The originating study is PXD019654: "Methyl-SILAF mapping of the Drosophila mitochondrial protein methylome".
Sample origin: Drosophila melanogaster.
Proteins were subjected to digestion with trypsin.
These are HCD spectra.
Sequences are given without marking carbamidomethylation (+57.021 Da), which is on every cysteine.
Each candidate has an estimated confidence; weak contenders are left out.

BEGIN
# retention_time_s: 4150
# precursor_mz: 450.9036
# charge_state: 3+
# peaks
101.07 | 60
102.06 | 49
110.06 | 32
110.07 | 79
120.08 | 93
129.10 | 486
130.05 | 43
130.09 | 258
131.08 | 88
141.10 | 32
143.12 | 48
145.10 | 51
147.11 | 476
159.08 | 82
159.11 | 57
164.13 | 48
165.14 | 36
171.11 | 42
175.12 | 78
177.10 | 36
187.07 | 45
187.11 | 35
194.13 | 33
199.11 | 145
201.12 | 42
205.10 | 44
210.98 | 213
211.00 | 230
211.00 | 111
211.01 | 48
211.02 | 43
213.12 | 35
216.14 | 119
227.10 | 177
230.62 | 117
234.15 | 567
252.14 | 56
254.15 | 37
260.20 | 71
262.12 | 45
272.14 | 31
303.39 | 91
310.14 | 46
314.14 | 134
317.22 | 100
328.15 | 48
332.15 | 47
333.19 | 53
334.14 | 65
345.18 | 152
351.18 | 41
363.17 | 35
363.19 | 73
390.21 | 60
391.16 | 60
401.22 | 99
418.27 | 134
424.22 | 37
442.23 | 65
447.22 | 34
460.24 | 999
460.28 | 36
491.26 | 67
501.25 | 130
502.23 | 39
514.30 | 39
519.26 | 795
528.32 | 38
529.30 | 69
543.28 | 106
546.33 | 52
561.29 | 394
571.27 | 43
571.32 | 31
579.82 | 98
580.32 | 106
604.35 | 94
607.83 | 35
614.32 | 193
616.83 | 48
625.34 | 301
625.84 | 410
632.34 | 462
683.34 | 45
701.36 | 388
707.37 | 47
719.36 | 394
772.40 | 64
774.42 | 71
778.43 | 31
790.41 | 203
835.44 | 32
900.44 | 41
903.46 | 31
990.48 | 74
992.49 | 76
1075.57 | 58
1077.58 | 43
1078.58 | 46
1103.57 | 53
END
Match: KGFGELSATPESK [99%]
Chemical formula: C59H95N15O21
Precursor mass error: +4.6 ppm
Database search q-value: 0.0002
Protein: Trifunctional enzyme subunit alpha, mitochondrial (Mtpalpha, Q9V397)
Precursor neutral mass: 1349.689 Da
Order taken from the database: K1-F3, S7-A8
Peak labels:
147.11: y1 +K
234.15: y2 +S
363.19: y3 +E
460.24: y4 +P
230.62: y4++
561.29: y5 +T
333.19: b3 +KGF
390.21: b4 +G
519.26: b5 +E
632.34: b6 +L
790.41: b8 +SA
129.10: y1-H2O
130.09: y1-NH3
216.14: y2-H2O
345.18: y3-H2O
442.23: y4-H2O
543.28: y5-H2O
272.14: y5-H2O++
501.25: b5-H2O
502.23: b5-NH3
351.18: b7-H2O++
772.40: b8-H2O
491.26: a5
604.35: a6
131.08: internal SA-CO
159.08: internal SA
171.11: internal TP-CO
177.10: internal GF-CO
187.07: internal GE
199.11: internal TP
201.12: internal LS
205.10: internal GF
227.10: internal PE
262.12: internal GFG
310.14: internal TPE-H2O
314.14: internal PES
328.15: internal TPE
334.14: internal FGE
391.16: internal GFGE
447.22: internal FGEL
102.06: imm E
120.08: imm F